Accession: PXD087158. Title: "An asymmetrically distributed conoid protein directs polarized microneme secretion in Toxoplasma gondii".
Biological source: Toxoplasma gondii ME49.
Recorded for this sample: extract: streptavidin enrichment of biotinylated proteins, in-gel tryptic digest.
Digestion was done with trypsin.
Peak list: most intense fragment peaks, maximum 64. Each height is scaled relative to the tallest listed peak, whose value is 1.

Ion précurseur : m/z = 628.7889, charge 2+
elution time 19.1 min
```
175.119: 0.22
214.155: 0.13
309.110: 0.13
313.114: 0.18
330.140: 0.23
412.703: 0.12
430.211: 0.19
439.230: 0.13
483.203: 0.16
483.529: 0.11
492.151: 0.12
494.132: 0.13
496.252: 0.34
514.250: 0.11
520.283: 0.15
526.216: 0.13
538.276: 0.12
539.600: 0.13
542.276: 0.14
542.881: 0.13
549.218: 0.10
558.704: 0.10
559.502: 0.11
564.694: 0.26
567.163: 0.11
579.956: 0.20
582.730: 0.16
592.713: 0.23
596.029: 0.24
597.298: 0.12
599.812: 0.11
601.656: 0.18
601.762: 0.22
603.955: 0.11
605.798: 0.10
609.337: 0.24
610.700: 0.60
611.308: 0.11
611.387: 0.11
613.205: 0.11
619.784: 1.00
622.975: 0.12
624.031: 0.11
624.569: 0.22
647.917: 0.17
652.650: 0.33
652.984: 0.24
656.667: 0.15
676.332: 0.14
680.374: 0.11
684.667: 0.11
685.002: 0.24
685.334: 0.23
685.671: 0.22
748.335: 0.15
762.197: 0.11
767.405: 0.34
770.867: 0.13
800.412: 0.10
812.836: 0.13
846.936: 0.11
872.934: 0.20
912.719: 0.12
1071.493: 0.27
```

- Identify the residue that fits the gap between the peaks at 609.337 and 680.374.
  The interval measures 71.037 and matches alanine (A), residue mass 71.037.

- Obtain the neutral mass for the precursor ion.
  By the relation M = (m/z − 1.00728) × 2, M is 1255.563 Da.

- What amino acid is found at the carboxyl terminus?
  R, arginine.

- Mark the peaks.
  m/z 175.119: y1
m/z 439.230: y3
m/z 496.252: y4
m/z 609.337: y5
m/z 680.374: y6
m/z 767.405: y7
m/z 1071.493: y10
m/z 330.140: b4
m/z 313.114: b4-NH3
m/z 619.784: parent-H2O++

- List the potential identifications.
  QGSGC[Carbamidomethyl]SALGYTR
Assignment confidence: secure, 99%

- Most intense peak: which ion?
  m/z 619.784 corresponds to parent-H2O++, i.e. the whole peptide after loss of water.

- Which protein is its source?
  Alveolin domain containing intermediate filament IMC12 (IMC12, A0A125YQN0), residues 198 to 209.

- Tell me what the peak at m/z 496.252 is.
  m/z 496.252 corresponds to y4, i.e. the last 4 residues (GYTR), charge 1+.